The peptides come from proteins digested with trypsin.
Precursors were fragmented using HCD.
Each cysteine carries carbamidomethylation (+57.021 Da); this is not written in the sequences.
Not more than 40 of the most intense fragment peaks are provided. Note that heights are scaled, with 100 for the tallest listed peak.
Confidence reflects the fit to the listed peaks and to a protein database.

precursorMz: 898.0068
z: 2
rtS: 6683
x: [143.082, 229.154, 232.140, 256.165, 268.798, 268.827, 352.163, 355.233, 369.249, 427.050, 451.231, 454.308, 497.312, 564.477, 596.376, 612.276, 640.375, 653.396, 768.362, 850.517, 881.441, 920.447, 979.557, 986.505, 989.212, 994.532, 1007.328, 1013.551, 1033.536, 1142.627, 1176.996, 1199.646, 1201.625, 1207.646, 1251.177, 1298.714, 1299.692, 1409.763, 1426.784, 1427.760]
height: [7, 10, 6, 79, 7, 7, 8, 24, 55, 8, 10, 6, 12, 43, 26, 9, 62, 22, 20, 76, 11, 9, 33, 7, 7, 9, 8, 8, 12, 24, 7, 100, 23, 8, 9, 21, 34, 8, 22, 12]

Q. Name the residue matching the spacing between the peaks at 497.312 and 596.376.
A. The separation is 99.064, consistent with valine (V) at residue mass 99.068.

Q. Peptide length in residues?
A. 16 amino acid residues.

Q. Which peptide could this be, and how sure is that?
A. [+43.0058]-VLIQVGYEPLPPTIGR
Posterior probability: 99%
Runners-up: none

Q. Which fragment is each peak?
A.
y2 232.140
y6 640.375
y8 850.517
y9 979.557
y10 1142.627
y11 1199.646
y12 1298.714
y13 1426.784
b1 143.082
b2 256.165
b3 369.249
b4 497.312
b5 596.376
b6 653.396
y13-NH3 1409.763
internal LIQ 355.233

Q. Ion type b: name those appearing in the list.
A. b1, b2, b3, b4, b5 and b6.

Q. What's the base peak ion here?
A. The signal at m/z 1199.646 is annotated y11: the last 11 residues (GYEPLPPTIGR), charge 1+.

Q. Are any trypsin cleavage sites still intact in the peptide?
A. Zero missed sites.